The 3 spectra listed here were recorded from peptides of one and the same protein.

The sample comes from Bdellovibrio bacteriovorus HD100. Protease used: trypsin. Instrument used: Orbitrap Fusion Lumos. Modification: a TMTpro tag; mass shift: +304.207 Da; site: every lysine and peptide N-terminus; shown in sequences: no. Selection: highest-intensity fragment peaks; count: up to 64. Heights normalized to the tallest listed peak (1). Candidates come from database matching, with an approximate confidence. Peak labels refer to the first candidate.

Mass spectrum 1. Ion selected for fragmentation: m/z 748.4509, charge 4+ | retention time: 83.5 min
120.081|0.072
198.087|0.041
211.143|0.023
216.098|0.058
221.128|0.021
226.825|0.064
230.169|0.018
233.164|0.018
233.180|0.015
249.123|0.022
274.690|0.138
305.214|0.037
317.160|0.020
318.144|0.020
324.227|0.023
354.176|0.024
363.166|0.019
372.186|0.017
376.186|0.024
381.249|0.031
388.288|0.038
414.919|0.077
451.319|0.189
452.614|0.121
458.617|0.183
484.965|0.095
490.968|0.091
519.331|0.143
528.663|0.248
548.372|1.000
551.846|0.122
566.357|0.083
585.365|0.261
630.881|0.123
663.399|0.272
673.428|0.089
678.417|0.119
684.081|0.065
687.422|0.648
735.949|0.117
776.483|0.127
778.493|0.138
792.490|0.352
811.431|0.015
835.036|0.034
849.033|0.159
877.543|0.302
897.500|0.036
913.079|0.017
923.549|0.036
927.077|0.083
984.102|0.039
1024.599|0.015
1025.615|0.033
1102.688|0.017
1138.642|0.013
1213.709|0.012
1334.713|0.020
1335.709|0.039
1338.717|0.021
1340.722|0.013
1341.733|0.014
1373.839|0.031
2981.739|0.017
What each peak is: 451.319 is y1; 548.372 is y2; 274.690 is y2(2+); 663.399 is y3; 776.483 is y4; 923.549 is y5; 1024.599 is y6; 1138.642 is y7; 1102.688 is b4; 551.846 is b4(2+); 630.881 is b6(2+); 1373.839 is b7; 687.422 is b7(2+); 458.617 is b7(3+); 735.949 is b8(2+); 490.968 is b8(3+); 792.490 is b9(2+); 528.663 is b9(3+); 849.033 is b10(2+); 566.357 is b10(3+); 877.543 is b11(2+); 585.365 is b11(3+); 927.077 is b12(2+); 984.102 is b13(2+); 678.417 is b7-H2O(2+); 1025.615 is b14-H2O(2+); 1213.709 is b17-NH3(2+); 198.087 is internal NT-H2O; 211.143 is internal LP; 216.098 is internal NT; 221.128 is internal TF-CO; 249.123 is internal TF; 324.227 is internal LPI; 363.166 is internal NTF; 372.186 is internal GVNT; 376.186 is internal FID; 381.249 is internal PIIG; 120.081 is imm. F; 305.214 is tag ion
ID: LKHDGTLPIIGVNTFIDPK (confidence 99%)

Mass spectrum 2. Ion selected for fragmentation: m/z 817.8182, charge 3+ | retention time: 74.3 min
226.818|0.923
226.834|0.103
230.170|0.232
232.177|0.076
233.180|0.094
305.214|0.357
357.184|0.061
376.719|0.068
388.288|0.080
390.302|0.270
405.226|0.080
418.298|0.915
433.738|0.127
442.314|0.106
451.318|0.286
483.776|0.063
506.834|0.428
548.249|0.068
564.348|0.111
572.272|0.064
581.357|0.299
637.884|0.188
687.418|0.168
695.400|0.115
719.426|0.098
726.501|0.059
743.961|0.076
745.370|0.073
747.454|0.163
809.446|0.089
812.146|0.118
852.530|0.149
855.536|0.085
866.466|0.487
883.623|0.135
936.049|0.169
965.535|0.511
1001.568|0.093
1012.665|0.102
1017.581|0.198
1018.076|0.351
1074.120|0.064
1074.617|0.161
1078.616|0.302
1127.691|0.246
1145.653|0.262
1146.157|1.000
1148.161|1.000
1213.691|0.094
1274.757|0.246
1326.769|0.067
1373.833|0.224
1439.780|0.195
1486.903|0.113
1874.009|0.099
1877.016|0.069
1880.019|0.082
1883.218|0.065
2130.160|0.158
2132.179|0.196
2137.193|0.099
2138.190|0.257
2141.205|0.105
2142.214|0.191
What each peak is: 451.318 is y1; 883.623 is y2; 442.314 is y2(2+); 1012.665 is y3; 506.834 is y3(2+); 1127.691 is y4; 564.348 is y4(2+); 1274.757 is y5; 637.884 is y5(2+); 1373.833 is y6; 687.418 is y6(2+); 1486.903 is y7; 743.961 is y7(2+); 936.049 is y13(2+); 1017.581 is y14(2+); 418.298 is b1; 581.357 is b2; 695.400 is b4; 809.446 is b6; 866.466 is b7; 965.535 is b8; 1078.616 is b9; 1439.780 is b12; 390.302 is a1; 812.146 is p-NH3(3+); 305.214 is tag ion; 1018.076 is y14(2+) M+1
ID: IYGGGGGVIVFDEKK (confidence 99%)

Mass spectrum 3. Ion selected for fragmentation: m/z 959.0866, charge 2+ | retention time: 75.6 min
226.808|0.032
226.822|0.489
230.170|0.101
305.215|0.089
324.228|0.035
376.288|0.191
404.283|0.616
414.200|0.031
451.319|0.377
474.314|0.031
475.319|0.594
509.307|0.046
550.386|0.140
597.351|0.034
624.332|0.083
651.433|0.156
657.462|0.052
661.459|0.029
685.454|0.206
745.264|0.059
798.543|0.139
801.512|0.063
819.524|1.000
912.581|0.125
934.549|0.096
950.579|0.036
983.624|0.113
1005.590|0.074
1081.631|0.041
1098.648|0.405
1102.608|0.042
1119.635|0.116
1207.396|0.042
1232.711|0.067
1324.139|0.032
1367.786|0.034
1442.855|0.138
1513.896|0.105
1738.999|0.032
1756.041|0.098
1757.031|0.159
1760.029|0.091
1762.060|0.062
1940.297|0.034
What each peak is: 451.319 is y1; 550.386 is y2; 651.433 is y3; 819.524 is y5; 934.549 is y6; 1005.590 is y7; 1119.635 is y8; 1232.711 is y9; 1442.855 is y11; 1513.896 is y12; 404.283 is b1; 475.319 is b2; 685.454 is b4; 798.543 is b5; 912.581 is b6; 983.624 is b7; 1098.648 is b8; 1367.786 is b11; 801.512 is y5-H2O; 1102.608 is y8-NH3; 1081.631 is b8-NH3; 376.288 is a1; 657.462 is a4; 950.579 is p-NH3(2+); 324.228 is internal PLL; 414.200 is internal LNAD; 509.307 is internal PLLNA; 624.332 is internal PLLNAD; 305.215 is tag ion
ID: VAPLLNADPATVK (confidence 99%)

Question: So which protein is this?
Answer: Fused isobutyryl-CoA mutase (icmF, Q6MLZ8).

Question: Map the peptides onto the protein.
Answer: IYGGGGGVIVFDEKK (93-107), VAPLLNADPATVK (466-478), LKHDGTLPIIGVNTFIDPK (974-992).

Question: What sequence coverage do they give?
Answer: 4%, that is 47 of 1079 residues.